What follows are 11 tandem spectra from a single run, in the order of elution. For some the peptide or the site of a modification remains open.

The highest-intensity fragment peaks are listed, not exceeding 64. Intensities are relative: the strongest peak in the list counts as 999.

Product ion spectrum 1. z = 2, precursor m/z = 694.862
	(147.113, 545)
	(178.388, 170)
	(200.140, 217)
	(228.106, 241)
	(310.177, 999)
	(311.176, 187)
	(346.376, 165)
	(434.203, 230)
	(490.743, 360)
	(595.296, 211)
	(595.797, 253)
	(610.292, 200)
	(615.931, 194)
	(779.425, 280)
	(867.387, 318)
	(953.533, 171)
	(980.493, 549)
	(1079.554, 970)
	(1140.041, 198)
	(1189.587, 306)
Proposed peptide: AKTDH(+57.02)GAEIVYK
Confidence: 0.40
Not ruled out: AKTD(+57.02)HGAEIVYK [0.30]
These differ only in where the modification sits.
Peak identities (first sequence): {"147.113": "y1 +K", "310.177": "y2 +Y", "779.425": "y7", "1189.587": "y10 +TDH(+57.02)", "595.296": "y10^2+", "200.140": "b2 +AK", "610.292": "b5 +TDH(+57.02)", "867.387": "b8 +GAE", "434.203": "b8^2+", "980.493": "b9 +I", "490.743": "b9^2+", "1079.554": "b10 +V", "595.797": "y10^2+ iso1"}

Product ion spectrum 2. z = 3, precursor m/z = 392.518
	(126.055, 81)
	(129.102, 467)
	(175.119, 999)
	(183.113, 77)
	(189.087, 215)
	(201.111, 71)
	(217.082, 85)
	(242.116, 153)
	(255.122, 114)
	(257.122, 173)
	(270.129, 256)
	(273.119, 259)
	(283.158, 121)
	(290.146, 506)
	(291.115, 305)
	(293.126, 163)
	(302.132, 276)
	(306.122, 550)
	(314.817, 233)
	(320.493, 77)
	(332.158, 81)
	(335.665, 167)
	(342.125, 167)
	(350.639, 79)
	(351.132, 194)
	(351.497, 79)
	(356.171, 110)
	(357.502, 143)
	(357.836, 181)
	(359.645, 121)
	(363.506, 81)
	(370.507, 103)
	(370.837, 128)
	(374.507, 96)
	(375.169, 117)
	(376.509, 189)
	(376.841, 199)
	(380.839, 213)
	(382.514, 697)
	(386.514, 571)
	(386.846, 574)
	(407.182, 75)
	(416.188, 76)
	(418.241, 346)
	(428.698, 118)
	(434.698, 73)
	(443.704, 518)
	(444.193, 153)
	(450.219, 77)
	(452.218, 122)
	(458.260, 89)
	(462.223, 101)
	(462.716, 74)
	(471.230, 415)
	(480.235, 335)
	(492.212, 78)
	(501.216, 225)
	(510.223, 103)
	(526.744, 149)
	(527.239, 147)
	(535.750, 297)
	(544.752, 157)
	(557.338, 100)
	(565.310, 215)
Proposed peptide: SEKLDFKDR and a calcium ion in place of two protons (+37.947 Da), position not fixed by the fragments
Confidence: 0.90
Not ruled out: -
Peak identities: {"175.119": "y1 +R", "290.146": "y2 +D", "418.241": "y3 +K", "565.310": "y4 +F", "283.158": "y4^2+", "359.645": "y5^2+ +D(+37.95)", "416.188": "y6^2+ +L", "480.235": "y7^2+ +K", "320.493": "y7^3+", "544.752": "y8^2+ +E", "363.506": "y8^3+", "217.082": "b2 +SE", "458.260": "b4 +KL", "306.122": "b5^2+ +D(+37.95)", "443.704": "b7^2+ +FK", "501.216": "b8^2+ +D", "273.119": "y2-NH3", "201.111": "y3-NH3^2+", "350.639": "y5-H2O^2+", "351.132": "y5-NH3^2+", "407.182": "y6-H2O^2+", "471.230": "y7-H2O^2+", "535.750": "y8-H2O^2+", "434.698": "b7-H2O^2+", "492.212": "b8-H2O^2+", "189.087": "a2", "386.514": "p-H2O^3+", "386.846": "p-NH3^3+"}

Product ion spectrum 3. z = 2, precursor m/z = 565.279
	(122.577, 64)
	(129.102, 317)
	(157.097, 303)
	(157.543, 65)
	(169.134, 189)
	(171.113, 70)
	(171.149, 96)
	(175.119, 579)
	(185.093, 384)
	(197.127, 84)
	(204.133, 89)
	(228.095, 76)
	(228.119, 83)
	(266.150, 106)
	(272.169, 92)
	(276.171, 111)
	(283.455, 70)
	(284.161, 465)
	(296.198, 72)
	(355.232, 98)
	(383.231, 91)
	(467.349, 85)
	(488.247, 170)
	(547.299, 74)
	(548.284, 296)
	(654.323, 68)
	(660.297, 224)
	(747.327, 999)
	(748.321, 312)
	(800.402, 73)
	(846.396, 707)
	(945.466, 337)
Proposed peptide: SPVVSGDTS(+27.99)PR
Confidence: 0.60
Not ruled out: SPVVSGDT(+27.99)SPR [0.25]
These differ only in where the modification sits.
Peak identities (first sequence): {"175.119": "y1 +R", "272.169": "y2 +P", "488.247": "y4 +TS(+27.99)", "660.297": "y6 +GD", "747.327": "y7 +S", "846.396": "y8 +V", "945.466": "y9 +V", "185.093": "b2 +SP", "284.161": "b3 +V", "383.231": "b4 +V", "266.150": "b3-H2O", "157.097": "a2", "355.232": "a4", "169.134": "internal PV-CO", "197.127": "internal PV", "296.198": "internal PVV"}

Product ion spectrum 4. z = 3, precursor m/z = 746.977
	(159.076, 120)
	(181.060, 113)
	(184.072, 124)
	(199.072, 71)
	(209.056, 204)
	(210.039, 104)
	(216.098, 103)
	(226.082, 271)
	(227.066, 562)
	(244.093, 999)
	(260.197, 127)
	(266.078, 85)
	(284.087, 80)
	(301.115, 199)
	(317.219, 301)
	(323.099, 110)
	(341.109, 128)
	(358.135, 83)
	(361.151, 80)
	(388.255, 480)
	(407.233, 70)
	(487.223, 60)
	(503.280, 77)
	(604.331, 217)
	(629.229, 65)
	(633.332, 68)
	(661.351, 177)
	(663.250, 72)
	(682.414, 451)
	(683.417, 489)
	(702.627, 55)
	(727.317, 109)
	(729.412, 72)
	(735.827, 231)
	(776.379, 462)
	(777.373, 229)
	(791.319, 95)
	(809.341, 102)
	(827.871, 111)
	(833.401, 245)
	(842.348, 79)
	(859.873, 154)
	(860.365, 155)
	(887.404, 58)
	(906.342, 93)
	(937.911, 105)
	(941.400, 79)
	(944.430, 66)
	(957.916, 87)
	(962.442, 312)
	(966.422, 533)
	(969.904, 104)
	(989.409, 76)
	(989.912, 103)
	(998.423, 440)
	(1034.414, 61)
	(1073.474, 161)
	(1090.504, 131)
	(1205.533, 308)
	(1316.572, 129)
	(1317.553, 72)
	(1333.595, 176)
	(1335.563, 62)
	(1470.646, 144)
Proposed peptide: DQGGYTM(+15.99)HQDQEGD(+57.02)TDAGLK
Confidence: 0.50
Not ruled out: DQGGYTM(+15.99)HQDQE(+57.02)GDTDAGLK [0.20]; DQGGYTM(+15.99)HQDQEGDTD(+57.02)AGLK [0.05]
These differ only in where the modification sits.
Peak identities (first sequence): {"260.197": "y2 +LK", "317.219": "y3 +G", "388.255": "y4 +A", "503.280": "y5 +D", "604.331": "y6 +T", "776.379": "y7 +D(+57.02)", "833.401": "y8 +G", "962.442": "y9 +E", "1090.504": "y10 +Q", "1205.533": "y11 +D", "1333.595": "y12 +Q", "1470.646": "y13 +H", "735.827": "y13^2+", "809.341": "y14^2+ +M(+15.99)", "859.873": "y15^2+ +T", "941.400": "y16^2+ +Y", "969.904": "y17^2+ +G", "998.423": "y18^2+ +G", "244.093": "b2 +DQ", "301.115": "b3 +G", "358.135": "b4 +G", "906.342": "b8", "944.430": "y9-H2O", "1073.474": "y10-NH3", "1316.572": "y12-NH3", "727.317": "y13-NH3^2+", "827.871": "y15-CH4SO^2+", "937.911": "y17-CH4SO^2+", "966.422": "y18-CH4SO^2+", "989.409": "y18-H2O^2+", "989.912": "y18-NH3^2+", "226.082": "b2-H2O", "227.066": "b2-NH3", "284.087": "b3-NH3", "341.109": "b4-NH3", "842.348": "b8-CH4SO", "216.098": "a2"}

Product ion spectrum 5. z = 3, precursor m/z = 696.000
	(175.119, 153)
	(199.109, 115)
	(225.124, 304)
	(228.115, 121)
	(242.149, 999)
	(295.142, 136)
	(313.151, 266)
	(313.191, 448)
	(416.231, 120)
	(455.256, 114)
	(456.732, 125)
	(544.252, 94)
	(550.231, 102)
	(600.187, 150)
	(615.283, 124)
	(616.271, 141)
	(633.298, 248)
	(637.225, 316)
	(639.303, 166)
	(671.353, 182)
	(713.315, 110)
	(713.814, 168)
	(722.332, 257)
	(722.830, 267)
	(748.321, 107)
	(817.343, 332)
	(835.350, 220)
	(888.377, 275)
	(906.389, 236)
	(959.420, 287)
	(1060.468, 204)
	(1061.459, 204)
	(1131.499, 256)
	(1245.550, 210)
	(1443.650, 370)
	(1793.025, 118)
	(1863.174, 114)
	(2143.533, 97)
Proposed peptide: unknown

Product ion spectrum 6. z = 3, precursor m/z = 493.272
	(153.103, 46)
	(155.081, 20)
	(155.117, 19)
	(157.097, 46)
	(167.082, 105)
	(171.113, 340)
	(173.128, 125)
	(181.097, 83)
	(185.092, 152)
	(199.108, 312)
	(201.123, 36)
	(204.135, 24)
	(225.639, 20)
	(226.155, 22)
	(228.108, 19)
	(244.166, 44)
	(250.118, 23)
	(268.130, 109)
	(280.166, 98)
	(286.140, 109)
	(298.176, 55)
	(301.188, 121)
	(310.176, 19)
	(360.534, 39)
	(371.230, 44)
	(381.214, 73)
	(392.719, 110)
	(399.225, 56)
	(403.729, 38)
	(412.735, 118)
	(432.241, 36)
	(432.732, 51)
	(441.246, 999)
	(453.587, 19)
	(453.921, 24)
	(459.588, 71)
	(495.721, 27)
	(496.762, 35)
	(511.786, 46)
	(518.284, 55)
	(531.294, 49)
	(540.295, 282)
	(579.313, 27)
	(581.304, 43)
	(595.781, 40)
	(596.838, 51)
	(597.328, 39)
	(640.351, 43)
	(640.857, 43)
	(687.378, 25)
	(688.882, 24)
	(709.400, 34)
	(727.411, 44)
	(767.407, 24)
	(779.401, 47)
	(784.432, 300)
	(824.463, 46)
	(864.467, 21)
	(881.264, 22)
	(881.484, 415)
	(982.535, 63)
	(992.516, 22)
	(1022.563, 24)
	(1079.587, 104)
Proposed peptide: TPSLPTPPTRE(+57.02)PK
Confidence: 0.60
Not ruled out: TPSLPTPPTREPK(+57.02) [0.10]
These differ only in where the modification sits.
Peak identities (first sequence): {"244.166": "y2 +PK", "687.378": "y5 +TRE(+57.02)", "784.432": "y6 +P", "392.719": "y6^2+", "881.484": "y7 +P", "441.246": "y7^2+", "982.535": "y8 +T", "1079.587": "y9 +P", "540.295": "y9^2+", "596.838": "y10^2+ +L", "640.351": "y11^2+ +S", "688.882": "y12^2+ +P", "459.588": "y12^3+", "199.108": "b2 +TP", "286.140": "b3 +S", "399.225": "b4 +L", "597.328": "b6 +PT", "226.155": "y2-H2O", "767.407": "y6-NH3", "864.467": "y7-NH3", "432.241": "y7-H2O^2+", "432.732": "y7-NH3^2+", "531.294": "y9-H2O^2+", "181.097": "b2-H2O", "268.130": "b3-H2O", "381.214": "b4-H2O", "579.313": "b6-H2O", "171.113": "a2", "371.230": "a4", "157.097": "internal PS-CO", "167.082": "internal PS-H2O", "173.128": "internal SL-CO", "185.092": "internal PS", "201.123": "internal SL", "280.166": "internal PSL-H2O", "298.176": "internal PSL", "640.857": "y11^2+ iso1"}

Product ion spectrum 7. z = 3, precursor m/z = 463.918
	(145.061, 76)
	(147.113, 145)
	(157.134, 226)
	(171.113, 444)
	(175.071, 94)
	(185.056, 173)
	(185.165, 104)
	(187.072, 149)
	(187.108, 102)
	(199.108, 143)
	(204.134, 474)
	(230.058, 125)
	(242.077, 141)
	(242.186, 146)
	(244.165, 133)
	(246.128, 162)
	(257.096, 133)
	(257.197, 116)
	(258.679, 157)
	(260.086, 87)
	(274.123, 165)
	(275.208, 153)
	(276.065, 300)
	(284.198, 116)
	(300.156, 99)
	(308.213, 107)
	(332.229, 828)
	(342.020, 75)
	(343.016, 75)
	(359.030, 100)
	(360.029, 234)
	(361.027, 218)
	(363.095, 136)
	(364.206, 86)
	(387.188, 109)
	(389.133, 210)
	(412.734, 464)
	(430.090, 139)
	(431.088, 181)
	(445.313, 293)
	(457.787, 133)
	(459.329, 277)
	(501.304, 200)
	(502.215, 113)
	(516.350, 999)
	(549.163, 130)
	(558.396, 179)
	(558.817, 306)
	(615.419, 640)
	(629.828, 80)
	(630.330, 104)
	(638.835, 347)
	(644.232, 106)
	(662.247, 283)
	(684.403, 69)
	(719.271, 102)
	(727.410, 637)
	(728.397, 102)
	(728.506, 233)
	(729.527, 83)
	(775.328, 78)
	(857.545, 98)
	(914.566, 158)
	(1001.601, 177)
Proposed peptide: LC(+57.02)DSGELVAIKK(+57.02)
Confidence: 0.35
Not ruled out: LC(+57.02)DSGELVAIK(+57.02)K [0.35]
These differ only in where the modification sits.
Peak identities (first sequence): {"204.134": "y1 +K(+57.02)", "332.229": "y2 +K", "445.313": "y3 +I", "516.350": "y4 +A", "258.679": "y4^2+", "615.419": "y5 +V", "308.213": "y5^2+", "728.506": "y6 +L", "857.545": "y7 +E", "914.566": "y8 +G", "457.787": "y8^2+", "1001.601": "y9 +S", "501.304": "y9^2+", "558.817": "y10^2+ +D", "638.835": "y11^2+ +C(+57.02)", "274.123": "b2 +LC(+57.02)", "662.247": "b6", "775.328": "b7 +L", "187.108": "y1-NH3", "629.828": "y11-H2O^2+", "644.232": "b6-H2O", "246.128": "a2", "145.061": "internal SG", "171.113": "internal VA", "187.072": "internal GE", "242.077": "internal DSG-H2O", "242.186": "internal IK", "260.086": "internal DSG", "276.065": "internal C(+57.02)D", "284.198": "internal LVA", "300.156": "internal GEL", "363.095": "internal C(+57.02)DS", "387.188": "internal SGEL", "389.133": "internal DSGE", "630.330": "y11-H2O^2+ iso1"}

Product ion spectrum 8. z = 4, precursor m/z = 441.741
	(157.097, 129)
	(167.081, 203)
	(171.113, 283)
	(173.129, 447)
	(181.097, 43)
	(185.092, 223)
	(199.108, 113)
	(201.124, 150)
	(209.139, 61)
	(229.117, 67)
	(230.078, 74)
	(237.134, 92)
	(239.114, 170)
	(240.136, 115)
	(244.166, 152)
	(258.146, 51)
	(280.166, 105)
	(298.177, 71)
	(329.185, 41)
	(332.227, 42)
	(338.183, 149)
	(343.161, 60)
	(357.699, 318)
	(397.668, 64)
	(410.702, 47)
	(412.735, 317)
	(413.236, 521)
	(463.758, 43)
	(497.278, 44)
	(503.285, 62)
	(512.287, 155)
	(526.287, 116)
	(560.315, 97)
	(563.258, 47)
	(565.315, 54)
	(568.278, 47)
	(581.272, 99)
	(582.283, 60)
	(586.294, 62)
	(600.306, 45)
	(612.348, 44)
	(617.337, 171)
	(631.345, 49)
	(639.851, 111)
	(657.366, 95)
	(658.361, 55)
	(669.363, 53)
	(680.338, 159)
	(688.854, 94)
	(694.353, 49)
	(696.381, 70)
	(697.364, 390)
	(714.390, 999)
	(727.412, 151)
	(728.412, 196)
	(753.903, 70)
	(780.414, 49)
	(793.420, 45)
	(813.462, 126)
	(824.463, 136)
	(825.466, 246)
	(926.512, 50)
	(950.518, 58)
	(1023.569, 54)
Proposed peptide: IGSLDNITHVPGGGNK(+57.02)K
Confidence: 0.70
Not ruled out: IGSLDNITHVPGGGNKK(+57.02) [0.05]
These differ only in where the modification sits.
Peak identities (first sequence): {"332.227": "y2 +K(+57.02)K", "560.315": "y5 +GGN", "617.337": "y6 +G", "714.390": "y7 +P", "357.699": "y7^2+", "813.462": "y8 +V", "950.518": "y9 +H", "526.287": "y10^2+ +T", "639.851": "y12^2+ +NI", "697.364": "y13^2+ +D", "753.903": "y14^2+ +L", "171.113": "b2 +IG", "258.146": "b3 +S", "688.854": "y13-NH3^2+", "240.136": "b3-H2O", "582.283": "b6-H2O", "329.185": "internal NIT", "338.183": "internal THV", "343.161": "internal LDN"}

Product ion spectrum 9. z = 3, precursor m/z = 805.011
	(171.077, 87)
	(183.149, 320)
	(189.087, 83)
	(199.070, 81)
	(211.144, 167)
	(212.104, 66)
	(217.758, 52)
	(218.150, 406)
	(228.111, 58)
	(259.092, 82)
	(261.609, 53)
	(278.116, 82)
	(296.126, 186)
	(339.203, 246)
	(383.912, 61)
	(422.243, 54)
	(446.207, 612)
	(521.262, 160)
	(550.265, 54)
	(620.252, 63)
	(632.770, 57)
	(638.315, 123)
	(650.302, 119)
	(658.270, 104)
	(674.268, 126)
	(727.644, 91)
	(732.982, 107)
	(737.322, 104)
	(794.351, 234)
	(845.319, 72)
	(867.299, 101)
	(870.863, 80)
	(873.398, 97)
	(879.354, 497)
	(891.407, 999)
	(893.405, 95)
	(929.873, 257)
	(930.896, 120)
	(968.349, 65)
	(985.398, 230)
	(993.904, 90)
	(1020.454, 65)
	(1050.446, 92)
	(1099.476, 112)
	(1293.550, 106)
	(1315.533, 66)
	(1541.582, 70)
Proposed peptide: ESPLQTPTEDGSEEPGSETSDAK with a sodium ion in place of a proton (+21.982 Da) (unlocalised)
Confidence: 0.90
Not ruled out: -
Peak identities: {"218.150": "y2 +AK", "521.262": "y5 +TSD", "650.302": "y6 +E", "737.322": "y7 +S", "794.351": "y8 +G", "891.407": "y9 +P", "446.207": "y9^2+", "1020.454": "y10 +E", "1315.533": "y13 +GSE(+21.98)", "658.270": "y13^2+", "879.354": "y17^2+", "929.873": "y18^2+ +T", "993.904": "y19^2+ +Q", "1050.446": "y20^2+ +L", "732.982": "y21^3+ +P", "873.398": "y9-H2O", "1541.582": "y15-H2O", "985.398": "y19-NH3^2+", "199.070": "b2-H2O", "296.126": "b3-H2O", "638.315": "b6-H2O", "189.087": "a2", "183.149": "internal PL-CO", "211.144": "internal PL", "339.203": "internal PLQ"}

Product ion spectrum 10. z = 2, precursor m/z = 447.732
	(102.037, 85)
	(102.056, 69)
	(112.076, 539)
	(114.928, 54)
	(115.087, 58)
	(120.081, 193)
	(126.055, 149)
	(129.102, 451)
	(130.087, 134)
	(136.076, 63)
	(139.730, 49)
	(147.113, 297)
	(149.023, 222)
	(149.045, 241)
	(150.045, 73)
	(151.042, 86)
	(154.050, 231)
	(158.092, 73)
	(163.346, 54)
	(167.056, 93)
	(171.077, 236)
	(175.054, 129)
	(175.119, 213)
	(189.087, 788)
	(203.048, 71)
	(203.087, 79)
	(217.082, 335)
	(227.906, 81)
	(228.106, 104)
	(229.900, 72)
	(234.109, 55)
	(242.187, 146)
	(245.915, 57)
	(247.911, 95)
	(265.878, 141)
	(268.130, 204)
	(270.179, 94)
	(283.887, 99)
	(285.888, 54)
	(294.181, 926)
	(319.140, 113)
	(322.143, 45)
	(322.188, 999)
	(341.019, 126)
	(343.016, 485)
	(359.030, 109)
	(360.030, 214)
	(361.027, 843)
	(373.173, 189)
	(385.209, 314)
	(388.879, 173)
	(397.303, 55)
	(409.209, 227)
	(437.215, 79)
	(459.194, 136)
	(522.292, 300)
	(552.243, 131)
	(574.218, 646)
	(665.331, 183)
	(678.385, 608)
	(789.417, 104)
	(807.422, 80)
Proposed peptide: SEK(+27.99)LDFK
Confidence: 0.90
Not ruled out: -
Peak identities: {"147.113": "y1 +K", "294.181": "y2 +F", "409.209": "y3 +D", "522.292": "y4 +L", "678.385": "y5 +K(+27.99)", "807.422": "y6 +E", "217.082": "b2 +SE", "373.173": "b3 +K(+27.99)", "129.102": "y1-H2O", "130.087": "y1-NH3", "789.417": "y6-H2O", "189.087": "a2", "385.209": "internal K(+27.99)LD", "102.056": "Imm-E", "120.081": "Imm-F"}

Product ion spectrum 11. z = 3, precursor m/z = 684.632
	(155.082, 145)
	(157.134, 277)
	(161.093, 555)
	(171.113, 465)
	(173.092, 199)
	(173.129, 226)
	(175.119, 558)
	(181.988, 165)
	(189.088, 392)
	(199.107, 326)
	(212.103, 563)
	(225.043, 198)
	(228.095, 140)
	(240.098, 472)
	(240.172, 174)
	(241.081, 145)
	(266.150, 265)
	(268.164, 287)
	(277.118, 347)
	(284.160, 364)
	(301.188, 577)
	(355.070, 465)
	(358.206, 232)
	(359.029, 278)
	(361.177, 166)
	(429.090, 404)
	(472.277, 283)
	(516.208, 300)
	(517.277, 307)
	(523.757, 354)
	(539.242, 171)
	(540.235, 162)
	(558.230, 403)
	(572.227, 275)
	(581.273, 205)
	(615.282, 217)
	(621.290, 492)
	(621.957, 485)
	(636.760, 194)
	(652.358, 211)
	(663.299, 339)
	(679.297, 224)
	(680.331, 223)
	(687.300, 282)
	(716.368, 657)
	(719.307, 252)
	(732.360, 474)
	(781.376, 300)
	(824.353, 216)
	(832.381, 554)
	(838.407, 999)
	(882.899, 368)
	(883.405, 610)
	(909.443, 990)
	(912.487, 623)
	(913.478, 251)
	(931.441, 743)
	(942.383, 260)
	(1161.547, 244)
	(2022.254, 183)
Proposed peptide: QEFE(-18.01)VM(+15.99)EDHAGTYGLGDR
Confidence: 0.80
Not ruled out: QEFEVM(+15.99)E(-18.01)DHAGTYGLGDR [0.05]
These differ only in where the modification sits.
Peak identities (first sequence): {"175.119": "y1 +R", "517.277": "y5", "680.331": "y6 +Y", "781.376": "y7 +T", "838.407": "y8 +G", "909.443": "y9 +A", "523.757": "y10^2+ +H", "1161.547": "y11 +D", "581.273": "y11^2+", "719.307": "y13^2+ +M(+15.99)E", "824.353": "y15^2+ +E(-18.01)V", "516.208": "b4", "615.282": "b5 +V", "572.227": "b9^2+", "663.299": "y6-NH3", "240.098": "b2-H2O", "241.081": "b2-NH3", "942.383": "b8-CH4SO"}

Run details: Biological source: Homo sapiens. Experimental condition: treatment: GSK3 beta kinase. The proteins were cleaved with trypsin. Instrument: Orbitrap Exploris 480, HCD.